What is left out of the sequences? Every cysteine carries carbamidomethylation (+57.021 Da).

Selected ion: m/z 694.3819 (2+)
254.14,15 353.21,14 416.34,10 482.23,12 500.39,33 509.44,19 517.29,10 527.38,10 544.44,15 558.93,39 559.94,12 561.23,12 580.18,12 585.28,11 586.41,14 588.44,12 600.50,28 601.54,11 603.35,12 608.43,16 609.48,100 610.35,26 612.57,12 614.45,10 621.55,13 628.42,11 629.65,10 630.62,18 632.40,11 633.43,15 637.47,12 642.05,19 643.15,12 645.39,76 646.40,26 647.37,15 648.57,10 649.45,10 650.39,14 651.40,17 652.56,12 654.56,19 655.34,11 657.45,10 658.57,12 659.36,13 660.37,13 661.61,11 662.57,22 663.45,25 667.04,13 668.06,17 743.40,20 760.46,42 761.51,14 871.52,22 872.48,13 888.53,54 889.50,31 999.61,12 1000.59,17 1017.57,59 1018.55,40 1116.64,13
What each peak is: 416.34: y3, 544.44: y4, 645.39: y5, 760.46: y6, 888.53: y7, 1017.57: y8, 509.44: y8++, 1116.64: y9, 558.93: y9++, 609.48: y10++, 500.39: b5, 743.40: b7, 527.38: y4-NH3, 871.52: y7-NH3, 254.14: b3-H2O, 353.21: b4-H2O, 482.23: b5-H2O, 628.42: b6 or y5-NH3, 646.40: y5 isotope, 761.51: y6 isotope, 872.48: y7-NH3 isotope, 889.50: y7 isotope, 1018.55: y8 isotope
Sequences that fit:
1) GLTVEQDTQLRK: 99%
Modifications: none | Intensity explained: 54% | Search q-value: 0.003 | Neutral mass: 1386.749 Da | Residues whose order the peaks leave open: G1-L2, L10-K12

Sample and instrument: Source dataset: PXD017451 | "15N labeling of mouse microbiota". Sample conditions: organism: Mus musculus gut microbiota; material: stool; treatment: 15N-labelled diet; mixture: labelled sample plus unlabelled day 0 reference. Digestion of the proteins employed trypsin. Acquisition details: instrument LTQ Orbitrap Elite, fragmentation CID. Fragments were measured at unit resolution, so match them within 0.5 m/z.